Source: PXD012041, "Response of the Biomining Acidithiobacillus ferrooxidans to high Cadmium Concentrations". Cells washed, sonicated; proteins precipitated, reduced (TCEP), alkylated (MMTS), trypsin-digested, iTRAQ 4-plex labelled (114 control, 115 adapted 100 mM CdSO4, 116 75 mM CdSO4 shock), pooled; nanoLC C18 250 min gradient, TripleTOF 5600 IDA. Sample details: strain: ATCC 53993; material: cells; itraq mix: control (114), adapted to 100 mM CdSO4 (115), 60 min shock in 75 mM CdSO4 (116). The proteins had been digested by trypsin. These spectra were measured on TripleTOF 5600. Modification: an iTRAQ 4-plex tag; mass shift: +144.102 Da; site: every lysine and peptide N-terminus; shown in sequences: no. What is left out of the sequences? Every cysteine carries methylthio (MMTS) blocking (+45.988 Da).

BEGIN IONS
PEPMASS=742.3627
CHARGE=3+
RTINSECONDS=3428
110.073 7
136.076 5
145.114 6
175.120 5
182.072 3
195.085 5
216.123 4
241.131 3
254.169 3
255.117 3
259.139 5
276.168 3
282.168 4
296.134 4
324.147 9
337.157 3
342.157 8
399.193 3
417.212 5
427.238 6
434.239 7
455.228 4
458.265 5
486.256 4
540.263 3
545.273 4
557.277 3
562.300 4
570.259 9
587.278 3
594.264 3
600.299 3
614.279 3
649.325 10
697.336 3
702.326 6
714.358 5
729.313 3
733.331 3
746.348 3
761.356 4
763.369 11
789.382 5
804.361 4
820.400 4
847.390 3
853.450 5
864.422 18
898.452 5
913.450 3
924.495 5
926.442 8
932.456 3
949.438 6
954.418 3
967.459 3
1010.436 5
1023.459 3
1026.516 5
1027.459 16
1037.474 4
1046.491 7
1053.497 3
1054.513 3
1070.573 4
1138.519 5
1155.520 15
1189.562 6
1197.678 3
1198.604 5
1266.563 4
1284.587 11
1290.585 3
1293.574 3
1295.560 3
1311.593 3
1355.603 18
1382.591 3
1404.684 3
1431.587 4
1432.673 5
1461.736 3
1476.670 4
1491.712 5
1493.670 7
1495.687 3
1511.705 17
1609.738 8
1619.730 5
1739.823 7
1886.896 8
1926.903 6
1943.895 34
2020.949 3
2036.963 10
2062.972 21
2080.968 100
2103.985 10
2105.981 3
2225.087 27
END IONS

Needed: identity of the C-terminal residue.
Arginine, i.e. R.

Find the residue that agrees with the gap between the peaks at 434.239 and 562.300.
With a residue mass of 128.059, glutamine (Q) matches the gap of 128.061.

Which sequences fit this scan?
HGFIDRAEQYTNSQGTTR
Confidence in the match: near certain, 99%

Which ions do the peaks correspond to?
110.07 (H immonium) | 136.08 (Y immonium) | 175.12 (y1) | 254.17 (a1) | 259.14 (y2-NH3) | 276.17 (y2) | 282.17 (b1) | 417.21 (y4-NH3) | 434.24 (y4) | 458.27 (a3) | 486.26 (b3) | 545.27 (y5-NH3) | 562.30 (y5) | 649.33 (y6) | 714.36 (b5) | 746.35 (y7-NH3) | 763.37 (y7) | 847.39 (y8-NH3) | 853.45 (b6-NH3) | 864.42 (y8) | 924.50 (b7-NH3) | 1010.44 (y9-NH3) | 1138.52 (y10-NH3) | 1155.52 (y10) | 1198.60 (b9) | 1266.56 (y11-H2O) | 1284.59 (y11) | 1355.60 (y12) | 1511.71 (y13) | 1609.74 (y14-NH3) | 1739.82 (y15) | 1886.90 (y16) | 1926.90 (y17-NH3) | 1943.90 (y17) | 2225.09 (precursor)

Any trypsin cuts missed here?
1, namely after R6.

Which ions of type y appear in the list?
y1, y2, y4, y5, y6, y7, y8, y10, y11, y12, y13, y15, y16 and y17.

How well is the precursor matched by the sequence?
theoretical_mz=742.3654; error=-3.6 ppm.

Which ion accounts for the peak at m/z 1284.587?
For m/z 1284.587, the assignment is y11: the last 11 residues (EQYTNSQGTTR), charge 1+.